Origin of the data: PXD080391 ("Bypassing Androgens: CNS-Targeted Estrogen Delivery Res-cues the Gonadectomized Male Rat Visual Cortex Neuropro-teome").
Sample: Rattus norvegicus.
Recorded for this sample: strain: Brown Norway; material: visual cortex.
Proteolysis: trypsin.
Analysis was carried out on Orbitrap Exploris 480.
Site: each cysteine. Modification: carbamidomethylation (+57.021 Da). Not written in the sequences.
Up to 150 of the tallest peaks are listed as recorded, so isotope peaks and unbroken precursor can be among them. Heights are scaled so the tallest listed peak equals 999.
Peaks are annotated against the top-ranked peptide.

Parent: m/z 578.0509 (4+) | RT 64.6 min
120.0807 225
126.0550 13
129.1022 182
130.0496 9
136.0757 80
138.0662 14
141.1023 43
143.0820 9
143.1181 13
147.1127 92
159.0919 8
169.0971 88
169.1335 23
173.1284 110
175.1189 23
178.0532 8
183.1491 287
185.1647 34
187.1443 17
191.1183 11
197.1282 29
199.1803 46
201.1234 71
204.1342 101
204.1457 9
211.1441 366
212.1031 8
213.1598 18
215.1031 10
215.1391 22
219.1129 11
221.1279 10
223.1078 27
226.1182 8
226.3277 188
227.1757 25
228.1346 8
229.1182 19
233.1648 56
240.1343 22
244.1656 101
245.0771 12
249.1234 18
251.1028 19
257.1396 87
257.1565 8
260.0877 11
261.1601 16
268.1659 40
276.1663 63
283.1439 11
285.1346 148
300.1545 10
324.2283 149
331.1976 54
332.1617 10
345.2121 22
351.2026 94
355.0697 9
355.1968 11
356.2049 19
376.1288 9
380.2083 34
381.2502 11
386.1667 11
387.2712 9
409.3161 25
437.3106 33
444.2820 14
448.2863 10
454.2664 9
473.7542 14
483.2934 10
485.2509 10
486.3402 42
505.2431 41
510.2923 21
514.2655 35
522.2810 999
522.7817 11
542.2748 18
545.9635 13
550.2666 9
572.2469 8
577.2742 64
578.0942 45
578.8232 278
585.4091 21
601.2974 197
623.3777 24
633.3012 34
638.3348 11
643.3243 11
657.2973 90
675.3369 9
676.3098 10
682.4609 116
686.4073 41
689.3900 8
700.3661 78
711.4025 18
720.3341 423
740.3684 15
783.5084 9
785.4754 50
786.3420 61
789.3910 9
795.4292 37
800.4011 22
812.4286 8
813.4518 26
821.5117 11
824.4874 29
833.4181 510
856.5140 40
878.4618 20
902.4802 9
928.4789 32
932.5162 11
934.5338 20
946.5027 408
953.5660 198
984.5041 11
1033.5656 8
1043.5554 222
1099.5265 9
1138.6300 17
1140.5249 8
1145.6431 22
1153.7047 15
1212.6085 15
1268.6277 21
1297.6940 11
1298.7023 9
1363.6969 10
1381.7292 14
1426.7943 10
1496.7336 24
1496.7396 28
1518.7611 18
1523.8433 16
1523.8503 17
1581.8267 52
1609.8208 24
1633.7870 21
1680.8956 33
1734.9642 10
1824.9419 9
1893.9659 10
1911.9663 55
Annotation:
147.1127 y1 +K
204.1342 y2 +G
351.2026 y3 +F
514.2655 y4 +Y
601.2974 y5 +S
700.3661 y6 +V
813.4518 y7 +L
928.4789 y8 +D
1426.7943 y12
1523.8503 y13 +P
1824.9419 y16 +GDE
1911.9663 y17 +S
285.1346 b2 +HF
485.2509 b4 +IS
542.2748 b5 +G
657.2973 b6 +D
786.3420 b7 +E
1140.5249 b10 +PKE
1268.6277 b11 +K
1496.7396 b13 +LD
1609.8208 b14 +L
129.1022 y1-H2O
249.1234 y4-NH3^2+
1893.9659 y17-H2O
380.2083 b3-H2O
1363.6969 b12-H2O
257.1396 a2
1581.8267 a14
260.0877 SGD internal
355.1968 EPK internal
483.2934 PKEK internal
711.4025 PKEKLD internal
120.0807 imm. F
136.0757 imm. Y
Top hit: HFISGDEPKEKLDLVSYFGK
Assignment confidence: very strong
Could also be: none found
Elemental formula: C107H161N25O32 | Monoisotopic mass: 2308.1739 Da | Precursor mass error: +0.2 ppm | Share of listed intensity explained: 23% | Bonds covered: 17 of 19 | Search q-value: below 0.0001 | From protein: 2',3'-cyclic-nucleotide 3'-phosphodiesterase (Cnp, P13233) | Location: 224-243 | Organism: Rattus norvegicus | Observed mass: 2308.174 Da | Order not fixed by the main ion series: H1-F2, K9-E10
Probably mixed in: SIPAVLEIPSK [z=2] - b2 201.1234, y3 331.1976, y4 444.2820, y6 686.4073, y7 785.4754, y8 856.5140, y9 953.5660